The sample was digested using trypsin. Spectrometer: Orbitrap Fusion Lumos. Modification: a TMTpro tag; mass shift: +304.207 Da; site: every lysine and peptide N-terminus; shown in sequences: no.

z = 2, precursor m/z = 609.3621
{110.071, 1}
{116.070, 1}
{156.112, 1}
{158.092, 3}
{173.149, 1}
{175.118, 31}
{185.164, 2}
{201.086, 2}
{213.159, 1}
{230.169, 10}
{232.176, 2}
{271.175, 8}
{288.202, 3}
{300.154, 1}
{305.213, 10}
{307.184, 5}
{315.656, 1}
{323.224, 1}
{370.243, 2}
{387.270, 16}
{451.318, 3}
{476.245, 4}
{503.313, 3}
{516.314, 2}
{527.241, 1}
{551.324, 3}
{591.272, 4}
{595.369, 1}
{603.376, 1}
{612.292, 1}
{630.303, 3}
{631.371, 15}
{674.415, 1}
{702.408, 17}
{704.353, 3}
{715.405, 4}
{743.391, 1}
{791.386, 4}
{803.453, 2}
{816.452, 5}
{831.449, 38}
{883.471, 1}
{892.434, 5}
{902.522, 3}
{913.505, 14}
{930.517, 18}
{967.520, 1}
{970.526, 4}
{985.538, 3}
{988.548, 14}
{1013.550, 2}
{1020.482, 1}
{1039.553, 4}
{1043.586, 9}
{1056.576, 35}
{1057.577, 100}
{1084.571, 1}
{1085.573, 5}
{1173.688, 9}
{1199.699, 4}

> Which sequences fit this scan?
PTQAEVLR 0.99

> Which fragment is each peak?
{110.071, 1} unassigned
{116.070, 1} unassigned
{156.112, 1} unassigned
{158.092, 3} y1-NH3
{173.149, 1} unassigned
{175.118, 31} y1
{185.164, 2} internal-VL-CO
{201.086, 2} internal-AE
{213.159, 1} internal-VL
{230.169, 10} unassigned
{232.176, 2} unassigned
{271.175, 8} y2-NH3
{288.202, 3} y2
{300.154, 1} internal-AEV
{305.213, 10} whole tag
{307.184, 5} unassigned
{315.656, 1} unassigned
{323.224, 1} unassigned
{370.243, 2} y3-NH3
{387.270, 16} y3
{451.318, 3} unassigned
{476.245, 4} unassigned
{503.313, 3} b2
{516.314, 2} y4
{527.241, 1} unassigned
{551.324, 3} unassigned
{591.272, 4} unassigned
{595.369, 1} unassigned
{603.376, 1} a3
{612.292, 1} unassigned
{630.303, 3} unassigned
{631.371, 15} b3
{674.415, 1} a4
{702.408, 17} b4
{704.353, 3} unassigned
{715.405, 4} y6
{743.391, 1} unassigned
{791.386, 4} unassigned
{803.453, 2} a5
{816.452, 5} y7
{831.449, 38} b5
{883.471, 1} unassigned
{892.434, 5} unassigned
{902.522, 3} a6
{913.505, 14} unassigned
{930.517, 18} b6
{967.520, 1} unassigned
{970.526, 4} unassigned
{985.538, 3} unassigned
{988.548, 14} unassigned
{1013.550, 2} unassigned
{1020.482, 1} unassigned
{1039.553, 4} unassigned
{1043.586, 9} unassigned
{1056.576, 35} unassigned
{1057.577, 100} unassigned
{1084.571, 1} unassigned
{1085.573, 5} unassigned
{1173.688, 9} unassigned
{1199.699, 4} unassigned

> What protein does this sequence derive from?
Myosin light chain 3 (Myl3, P09542), residues 96 to 103.

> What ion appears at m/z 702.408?
The ion observed at m/z 702.408 is b4. It represents the first 4 residues (PTQA), charge 1+.

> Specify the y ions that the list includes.
y1, y2, y3, y4, y6 and y7.